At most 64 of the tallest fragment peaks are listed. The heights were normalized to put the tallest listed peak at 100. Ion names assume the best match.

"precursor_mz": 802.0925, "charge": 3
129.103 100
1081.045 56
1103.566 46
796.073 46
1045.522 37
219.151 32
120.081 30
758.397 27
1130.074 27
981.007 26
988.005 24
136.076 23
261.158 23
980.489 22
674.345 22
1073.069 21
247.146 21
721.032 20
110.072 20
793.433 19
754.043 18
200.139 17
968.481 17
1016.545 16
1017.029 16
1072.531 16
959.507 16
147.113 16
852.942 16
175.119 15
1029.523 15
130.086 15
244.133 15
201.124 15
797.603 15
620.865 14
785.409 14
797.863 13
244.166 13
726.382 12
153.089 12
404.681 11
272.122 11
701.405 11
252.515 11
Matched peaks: {"147.113": "y1 +K", "261.158": "y2 +N", "620.865": "y11^2+", "959.507": "y18^2+", "200.139": "b2 +KA", "244.133": "b5^2+ +TGE", "758.397": "b8 +LTG", "980.489": "b19^2+", "129.103": "y1-H2O", "130.086": "y1-NH3", "1130.074": "y22-NH3^2+", "796.073": "p-H2O^3+", "120.081": "immonium F"}
Peptide call: KATGELTGGFSDIVRNPTDALNK
Posterior probability: 90%
Competing matches: none
Modified residues: none | Molecular formula: C103H170N30O36 | Cleavages seen: 7 of 22 | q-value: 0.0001 | Protein: MttA/Hcf106 family (DEACI_2413, A0A8S0Y377) | Precursor neutral mass: 2403.256 Da | Residues the ladder does not order: K1-A2, T3-E5, L6-G8, G9-D12, I13-D19, A20-L21

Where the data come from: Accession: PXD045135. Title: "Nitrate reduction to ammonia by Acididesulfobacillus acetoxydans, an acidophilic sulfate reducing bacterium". The biological material was derived from Acididesulfobacillus acetoxydans. Digestion of the proteins employed trypsin. Tandem mass spectra were obtained on Orbitrap Exploris 480 by means of HCD fragmentation.